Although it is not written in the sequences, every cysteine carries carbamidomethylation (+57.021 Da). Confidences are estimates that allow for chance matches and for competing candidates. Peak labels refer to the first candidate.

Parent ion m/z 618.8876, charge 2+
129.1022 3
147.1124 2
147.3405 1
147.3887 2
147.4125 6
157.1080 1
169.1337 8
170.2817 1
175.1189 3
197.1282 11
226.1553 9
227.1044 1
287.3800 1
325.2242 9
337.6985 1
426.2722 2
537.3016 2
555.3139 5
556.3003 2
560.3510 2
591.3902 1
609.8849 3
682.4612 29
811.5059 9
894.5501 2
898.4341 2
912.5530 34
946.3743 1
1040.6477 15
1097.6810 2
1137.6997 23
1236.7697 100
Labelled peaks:
y1 +R 175.1189
y8 912.5530
y9 +K 1040.6477
y10 +P 1137.6997
b2 +VP 197.1282
b3 +K 325.2242
y1-H2O 157.1080
y8-H2O 894.5501
y10-H2O²⁺ 560.3510
a2 169.1337
parent-H2O²⁺ 609.8849
parent 1236.7697
Call: VPKIPIVDLSR, 90%
Chemical formula: C57H101N15O15
Monoisotopic mass: 1235.7602 Da
Cleavages seen: 4 of 10
Species: Trichoplusia ni
Neutral mass: 1235.761 Da
Order not shown by the fragments: I4-S10

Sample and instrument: Species listed for the study: Spodoptera frugiperda and Trichoplusia ni. Sample details: strain: High Five; material: cells; extract: tryptic peptides, high pH reversed-phase prefractionated; method: MaxQuant Andromeda peak list, HCD FTMS. Proteins were cut into peptides with trypsin. Fragment peaks have been charge-reduced to 1+ wherever their charge could be determined.